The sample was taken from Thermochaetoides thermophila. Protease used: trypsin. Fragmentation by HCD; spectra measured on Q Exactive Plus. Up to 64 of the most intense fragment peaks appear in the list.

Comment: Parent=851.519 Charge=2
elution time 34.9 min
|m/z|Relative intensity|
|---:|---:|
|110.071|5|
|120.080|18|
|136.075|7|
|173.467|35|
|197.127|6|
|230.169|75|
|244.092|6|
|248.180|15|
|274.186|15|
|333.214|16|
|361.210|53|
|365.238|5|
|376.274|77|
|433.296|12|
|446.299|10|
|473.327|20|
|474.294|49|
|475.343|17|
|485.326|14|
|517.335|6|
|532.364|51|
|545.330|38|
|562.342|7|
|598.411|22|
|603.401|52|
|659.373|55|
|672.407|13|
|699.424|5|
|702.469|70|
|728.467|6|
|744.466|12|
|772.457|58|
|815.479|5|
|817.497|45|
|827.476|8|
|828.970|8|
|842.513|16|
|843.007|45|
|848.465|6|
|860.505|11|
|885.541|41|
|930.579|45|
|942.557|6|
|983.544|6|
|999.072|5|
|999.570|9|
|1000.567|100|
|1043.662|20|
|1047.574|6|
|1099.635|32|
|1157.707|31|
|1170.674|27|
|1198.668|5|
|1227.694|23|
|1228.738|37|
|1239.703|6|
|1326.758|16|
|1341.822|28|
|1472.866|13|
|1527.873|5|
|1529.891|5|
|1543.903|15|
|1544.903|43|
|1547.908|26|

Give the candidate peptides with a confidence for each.
(tmt)-MLANLLDVAGVK(tmt) 99%

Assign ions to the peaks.
whole tag: 230.169
a1: 333.214
b1: 361.210
y1: 376.274
a2: 446.299
b2: 474.294
y2: 475.343
a3: 517.335
y3: 532.364
b3: 545.330
y4: 603.401
b4: 659.373
y5: 702.469
a5: 744.466
b5: 772.457
y6: 817.497
parent-H2O 2+: 842.513
parent-NH3 2+: 843.007
b6: 885.541
y7: 930.579
b7-NH3: 983.544
b7: 1000.567
y8: 1043.662
b8: 1099.635
y9: 1157.707
b9: 1170.674
b10: 1227.694
y10: 1228.738
b11: 1326.758
y11: 1341.822

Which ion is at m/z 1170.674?
The peak at m/z 1170.674 comes from b9, that is, the first 9 residues (MLANLLDVA), charge 1+.